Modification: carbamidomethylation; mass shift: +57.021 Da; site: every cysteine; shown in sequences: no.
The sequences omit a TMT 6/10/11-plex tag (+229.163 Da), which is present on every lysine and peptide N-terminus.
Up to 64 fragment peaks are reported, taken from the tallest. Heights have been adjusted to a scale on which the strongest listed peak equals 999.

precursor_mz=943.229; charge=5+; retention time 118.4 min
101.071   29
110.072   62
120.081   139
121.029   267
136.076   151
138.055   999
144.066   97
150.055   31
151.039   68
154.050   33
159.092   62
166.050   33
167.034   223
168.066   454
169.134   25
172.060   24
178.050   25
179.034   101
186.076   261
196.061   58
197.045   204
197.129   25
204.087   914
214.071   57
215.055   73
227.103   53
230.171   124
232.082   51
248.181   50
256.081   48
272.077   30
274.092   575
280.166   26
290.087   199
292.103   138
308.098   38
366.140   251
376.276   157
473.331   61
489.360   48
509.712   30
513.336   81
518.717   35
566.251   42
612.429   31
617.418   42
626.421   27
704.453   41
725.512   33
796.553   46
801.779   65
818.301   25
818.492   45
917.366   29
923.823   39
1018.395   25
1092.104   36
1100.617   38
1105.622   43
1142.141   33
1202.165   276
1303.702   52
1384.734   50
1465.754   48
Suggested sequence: GLGFN(+2511.86)LTELAEAEIHK
Assignment confidence: strong, 90%
PTMs: an N-glycan of composition HexNAc4Hex5NeuAc2NeuGc1 on N5; Chemical formula: C189[13C]8H317N29[15N]2O99; Theoretical neutral mass: 4711.0933 Da; Intensity explained: 67%; Cleavages seen: 3 of 15; Measured neutral mass: 4711.109 Da
Peak annotations:
101.071   29 ?
110.072   62 immonium H
120.081   139 immonium F
121.029   267 ?
136.076   151 ?
138.055   999 ox HexNAc fragment
144.066   97 ox HexNAc fragment
150.055   31 ?
151.039   68 ?
154.050   33 ?
159.092   62 ?
166.050   33 ?
167.034   223 ?
168.066   454 ox HexNAc-2H2O
169.134   25 ?
172.060   24 ?
178.050   25 ?
179.034   101 ?
186.076   261 ox HexNAc-H2O
196.061   58 ?
197.045   204 ?
197.129   25 ?
204.087   914 ox HexNAc
214.071   57 ?
215.055   73 ?
227.103   53 ?
230.171   124 cleaved tag
232.082   51 ?
248.181   50 ?
256.081   48 ?
272.077   30 ?
274.092   575 ox NeuAc-H2O
280.166   26 ?
290.087   199 ox NeuGc-H2O
292.103   138 ox NeuAc
308.098   38 ox NeuGc
366.140   251 ox HexHexNAc
376.276   157 y1
473.331   61 ?
489.360   48 ?
509.712   30 ?
513.336   81 y2
518.717   35 ?
566.251   42 ?
612.429   31 ?
617.418   42 ?
626.421   27 y3
704.453   41 ?
725.512   33 ?
796.553   46 ?
801.779   65 Y1(3+)
818.301   25 ?
818.492   45 ?
917.366   29 ?
923.823   39 ?
1018.395   25 ?
1092.104   36 ?
1100.617   38 Y0(2+)
1105.622   43 ?
1142.141   33 ?
1202.165   276 Y1(2+)
1303.702   52 Y2(2+)
1384.734   50 Y3(2+)
1465.754   48 Y4(2+)

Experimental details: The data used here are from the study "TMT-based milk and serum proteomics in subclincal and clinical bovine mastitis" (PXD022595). The sample material stems from Bos taurus. The protease here was trypsin. Instrument used: Q Exactive.